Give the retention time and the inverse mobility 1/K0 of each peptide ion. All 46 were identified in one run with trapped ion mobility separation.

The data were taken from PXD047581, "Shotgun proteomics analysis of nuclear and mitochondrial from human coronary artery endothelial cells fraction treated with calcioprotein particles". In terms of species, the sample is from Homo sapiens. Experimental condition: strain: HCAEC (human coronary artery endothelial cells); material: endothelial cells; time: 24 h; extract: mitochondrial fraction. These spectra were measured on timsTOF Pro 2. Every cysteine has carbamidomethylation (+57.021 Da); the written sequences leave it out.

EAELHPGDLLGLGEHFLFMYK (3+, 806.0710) RT 51.6 min; 1/K0 = 1.036
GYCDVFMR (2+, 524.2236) RT 24.4 min; 1/K0 = 0.851
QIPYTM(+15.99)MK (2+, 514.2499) RT 16.1 min; 1/K0 = 0.841
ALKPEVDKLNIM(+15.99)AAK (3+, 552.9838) RT 19.4 min; 1/K0 = 0.864
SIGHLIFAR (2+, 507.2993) RT 22.5 min; 1/K0 = 0.831
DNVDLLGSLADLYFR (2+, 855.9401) RT 53.0 min; 1/K0 = 1.104
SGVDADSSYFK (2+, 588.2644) RT 17.6 min; 1/K0 = 0.880
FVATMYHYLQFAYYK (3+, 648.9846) RT 42.6 min; 1/K0 = 0.898
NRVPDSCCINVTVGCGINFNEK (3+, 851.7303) RT 31.6 min; 1/K0 = 0.943
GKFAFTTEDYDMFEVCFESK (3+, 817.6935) RT 44.8 min; 1/K0 = 0.978
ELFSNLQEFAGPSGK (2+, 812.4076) RT 38.8 min; 1/K0 = 1.035
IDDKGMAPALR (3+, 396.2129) RT 15.4 min; 1/K0 = 0.733
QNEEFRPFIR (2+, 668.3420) RT 21.3 min; 1/K0 = 0.949
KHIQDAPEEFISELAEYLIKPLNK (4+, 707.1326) RT 52.3 min; 1/K0 = 0.950
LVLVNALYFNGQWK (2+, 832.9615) RT 47.4 min; 1/K0 = 1.152
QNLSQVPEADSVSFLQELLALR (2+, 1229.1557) RT 53.4 min; 1/K0 = 1.298
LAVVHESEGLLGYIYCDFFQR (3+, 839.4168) RT 51.8 min; 1/K0 = 1.098
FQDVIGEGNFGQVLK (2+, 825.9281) RT 39.6 min; 1/K0 = 1.064
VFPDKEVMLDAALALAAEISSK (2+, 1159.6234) RT 52.8 min; 1/K0 = 1.315
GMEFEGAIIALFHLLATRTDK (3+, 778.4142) RT 53.6 min; 1/K0 = 1.025
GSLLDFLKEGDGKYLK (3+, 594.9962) RT 32.7 min; 1/K0 = 0.866
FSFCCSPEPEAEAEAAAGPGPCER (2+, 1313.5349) RT 32.1 min; 1/K0 = 1.279
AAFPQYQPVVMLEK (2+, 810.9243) RT 39.7 min; 1/K0 = 1.049
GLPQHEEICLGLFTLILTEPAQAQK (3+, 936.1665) RT 51.8 min; 1/K0 = 1.133
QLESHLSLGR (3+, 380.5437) RT 14.7 min; 1/K0 = 0.757
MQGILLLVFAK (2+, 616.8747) RT 51.0 min; 1/K0 = 0.932
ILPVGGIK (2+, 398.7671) RT 21.0 min; 1/K0 = 0.764
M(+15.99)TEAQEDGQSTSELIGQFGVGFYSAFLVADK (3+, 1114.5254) RT 52.8 min; 1/K0 = 1.237
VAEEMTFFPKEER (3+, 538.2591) RT 25.7 min; 1/K0 = 0.864
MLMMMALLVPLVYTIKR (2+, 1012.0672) RT 54.2 min; 1/K0 = 1.331
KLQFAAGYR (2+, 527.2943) RT 13.6 min; 1/K0 = 0.863
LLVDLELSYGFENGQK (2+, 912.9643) RT 46.2 min; 1/K0 = 1.119
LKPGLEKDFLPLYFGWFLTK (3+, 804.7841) RT 51.6 min; 1/K0 = 0.967
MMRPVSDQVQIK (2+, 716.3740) RT 16.8 min; 1/K0 = 1.005
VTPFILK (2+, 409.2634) RT 27.5 min; 1/K0 = 0.804
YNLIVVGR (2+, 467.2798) RT 26.7 min; 1/K0 = 0.815
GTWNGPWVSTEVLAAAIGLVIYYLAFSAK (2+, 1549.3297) RT 54.8 min; 1/K0 = 1.495
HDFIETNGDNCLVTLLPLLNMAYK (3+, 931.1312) RT 52.5 min; 1/K0 = 1.010
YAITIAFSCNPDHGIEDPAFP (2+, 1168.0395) RT 47.7 min; 1/K0 = 1.210
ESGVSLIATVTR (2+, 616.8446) RT 30.6 min; 1/K0 = 0.920
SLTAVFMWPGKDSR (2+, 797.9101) RT 37.3 min; 1/K0 = 1.109
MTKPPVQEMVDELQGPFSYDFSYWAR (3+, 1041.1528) RT 51.5 min; 1/K0 = 1.075
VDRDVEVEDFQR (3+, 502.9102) RT 16.3 min; 1/K0 = 0.767
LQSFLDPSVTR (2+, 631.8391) RT 29.8 min; 1/K0 = 0.920
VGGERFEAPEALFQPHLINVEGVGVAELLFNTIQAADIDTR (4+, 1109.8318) RT 53.8 min; 1/K0 = 1.111
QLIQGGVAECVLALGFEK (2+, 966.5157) RT 48.1 min; 1/K0 = 1.150